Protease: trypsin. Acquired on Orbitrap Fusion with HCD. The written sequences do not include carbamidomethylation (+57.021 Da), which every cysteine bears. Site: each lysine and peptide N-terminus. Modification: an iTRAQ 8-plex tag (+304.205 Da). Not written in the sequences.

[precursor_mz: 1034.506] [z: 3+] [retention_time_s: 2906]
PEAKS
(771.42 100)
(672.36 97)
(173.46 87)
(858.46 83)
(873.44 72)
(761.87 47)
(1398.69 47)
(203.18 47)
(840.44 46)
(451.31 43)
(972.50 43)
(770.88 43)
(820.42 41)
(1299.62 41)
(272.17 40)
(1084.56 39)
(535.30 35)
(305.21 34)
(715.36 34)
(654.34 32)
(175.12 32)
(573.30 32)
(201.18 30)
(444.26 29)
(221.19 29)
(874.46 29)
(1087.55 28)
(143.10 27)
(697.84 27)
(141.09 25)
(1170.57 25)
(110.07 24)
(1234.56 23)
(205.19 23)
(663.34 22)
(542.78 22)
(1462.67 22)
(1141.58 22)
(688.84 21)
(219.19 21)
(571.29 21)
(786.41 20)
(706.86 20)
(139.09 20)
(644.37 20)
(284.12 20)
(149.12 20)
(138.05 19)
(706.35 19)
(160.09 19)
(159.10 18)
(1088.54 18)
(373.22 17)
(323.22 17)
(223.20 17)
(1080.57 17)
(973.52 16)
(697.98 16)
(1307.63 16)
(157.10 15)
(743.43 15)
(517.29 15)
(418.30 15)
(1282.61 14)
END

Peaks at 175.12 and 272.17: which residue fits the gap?
The difference is 97.05, which corresponds to proline (P), residue mass 97.05.

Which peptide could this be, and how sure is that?
TEHVSPEGPSSQVVEM[Oxidation]DVSNVEATPR (0.98)

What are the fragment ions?
110.07 immonium H, 175.12 y1, 272.17 y2, 284.12 int. PEG, 373.22 y3, 444.26 y4, 517.29 b2-H2O, 535.30 b2, 542.78 b7^2+, 571.29 b8^2+, 573.30 y5, 644.37 a3, 654.34 b10-H2O^2+, 663.34 b10^2+, 672.36 b3, 697.84 b11-H2O^2+, 706.86 b11^2+, 743.43 a4, 761.87 b12-H2O^2+, 770.88 b12^2+, 771.42 b4, 786.41 y7, 820.42 b13^2+, 840.44 b5-H2O, 858.46 b5, 873.44 y8, 972.50 y9, 1084.56 b7, 1087.55 y10, 1141.58 b8, 1170.57 y11-CH4SO, 1234.56 y11, 1299.62 y12-CH4SO, 1307.63 b10-H2O, 1398.69 y13-CH4SO, 1462.67 y13

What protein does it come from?
IF rod domain-containing protein (A0A4X1UHN0), residues 1128 to 1153; number of other genes with the same peptide: 2.

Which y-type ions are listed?
y1, y2, y3, y4, y5, y7, y8, y9, y10, y11 and y13.

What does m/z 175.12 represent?
The peak at m/z 175.12 is y1: the last residue (R), charge 1+.